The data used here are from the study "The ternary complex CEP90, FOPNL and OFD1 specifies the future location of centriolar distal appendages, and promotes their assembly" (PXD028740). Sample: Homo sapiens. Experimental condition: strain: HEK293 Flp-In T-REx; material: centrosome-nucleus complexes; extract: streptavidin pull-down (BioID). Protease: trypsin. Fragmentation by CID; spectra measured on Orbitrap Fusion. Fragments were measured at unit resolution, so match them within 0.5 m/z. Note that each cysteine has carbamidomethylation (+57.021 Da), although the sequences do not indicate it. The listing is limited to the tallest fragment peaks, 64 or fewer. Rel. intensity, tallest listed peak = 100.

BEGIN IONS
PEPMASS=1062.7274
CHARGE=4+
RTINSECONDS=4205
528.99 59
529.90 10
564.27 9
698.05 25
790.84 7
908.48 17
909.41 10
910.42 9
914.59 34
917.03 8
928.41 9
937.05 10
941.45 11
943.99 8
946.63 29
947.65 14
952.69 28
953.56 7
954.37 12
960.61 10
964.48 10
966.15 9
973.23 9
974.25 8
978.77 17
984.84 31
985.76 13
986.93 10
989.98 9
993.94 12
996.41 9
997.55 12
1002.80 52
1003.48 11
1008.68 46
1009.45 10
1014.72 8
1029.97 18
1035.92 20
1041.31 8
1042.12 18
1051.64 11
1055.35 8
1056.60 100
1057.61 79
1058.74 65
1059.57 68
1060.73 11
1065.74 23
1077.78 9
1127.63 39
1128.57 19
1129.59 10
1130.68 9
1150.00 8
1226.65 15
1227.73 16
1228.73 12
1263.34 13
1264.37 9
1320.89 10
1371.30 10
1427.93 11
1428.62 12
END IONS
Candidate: VKLDDDSDDDEESKEGQESSSSAANTNPAVAPPCVVVEEK
Assignment confidence: 90%
Close rivals: none in contention
Modifications: only the fixed ones; Formula: C172H275N47O76S; Theoretical neutral mass: 4246.8819 Da; Cleavages seen: 7 of 39; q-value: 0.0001; Protein's organism: Homo sapiens; Observed mass: 4246.880 Da
Peak assignments: 1056.60: y9, 528.99: y9^2+, 1127.63: y10, 1226.65: y11, 698.05: y13^2+, 1003.48: b9, 1263.34: b24^2+, 984.84: b28^3+, 941.45: y8-H2O, 1427.93: b27^2+ or y28-H2O^2+, 1057.61: y9 isotope, 1128.57: y10 isotope